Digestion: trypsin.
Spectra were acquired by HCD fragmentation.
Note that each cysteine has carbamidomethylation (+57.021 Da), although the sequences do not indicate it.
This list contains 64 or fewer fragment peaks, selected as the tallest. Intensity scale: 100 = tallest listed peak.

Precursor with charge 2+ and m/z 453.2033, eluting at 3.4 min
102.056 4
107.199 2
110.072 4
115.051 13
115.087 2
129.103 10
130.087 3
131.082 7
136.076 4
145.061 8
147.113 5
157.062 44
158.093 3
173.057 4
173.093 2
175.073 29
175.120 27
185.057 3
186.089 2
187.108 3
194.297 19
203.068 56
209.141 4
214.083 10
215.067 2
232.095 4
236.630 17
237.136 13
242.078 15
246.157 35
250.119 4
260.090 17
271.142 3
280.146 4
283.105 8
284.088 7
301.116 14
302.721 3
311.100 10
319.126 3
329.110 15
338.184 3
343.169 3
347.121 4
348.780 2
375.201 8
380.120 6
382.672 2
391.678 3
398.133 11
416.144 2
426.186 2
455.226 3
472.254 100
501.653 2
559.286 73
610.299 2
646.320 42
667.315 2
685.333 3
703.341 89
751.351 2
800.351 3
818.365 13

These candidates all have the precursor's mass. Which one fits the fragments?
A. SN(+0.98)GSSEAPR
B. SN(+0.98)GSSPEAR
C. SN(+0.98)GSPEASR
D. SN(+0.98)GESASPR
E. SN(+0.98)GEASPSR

B: SN(+0.98)GSSPEAR. b and y ions that find a matching peak: 11 for A, 13 for B, 9 for C, 6 for D and 6 for E.

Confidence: 0.99
Annotation: 472.254 (y_4), 703.341 (y_7), 559.286 (y_5), 203.068 (b_2), 646.320 (y_6), 246.157 (y_2), 175.073 (a_2), 175.120 (y_1), 260.090 (b_3), 236.630 (y_4^2), 242.078 (b_3-H2O), 329.110 (b_4-H2O), 818.365 (y_8), 145.061 (int(GS)), 375.201 (y_3), 102.056 (imm(E)), 280.146 (y_5^2), 173.057 (int(N(+0.98)G)), 232.095 (a_3), 347.121 (b_4), 185.057 (b_2-H2O), 800.351 (y_8-H2O), 343.169 (y_7-H2O^2), 455.226 (y_4-NH3), 319.126 (a_4), 158.093 (y_1-NH3), 271.142 (y_5-H2O^2), 685.333 (y_7-H2O), 416.144 (b_5-H2O)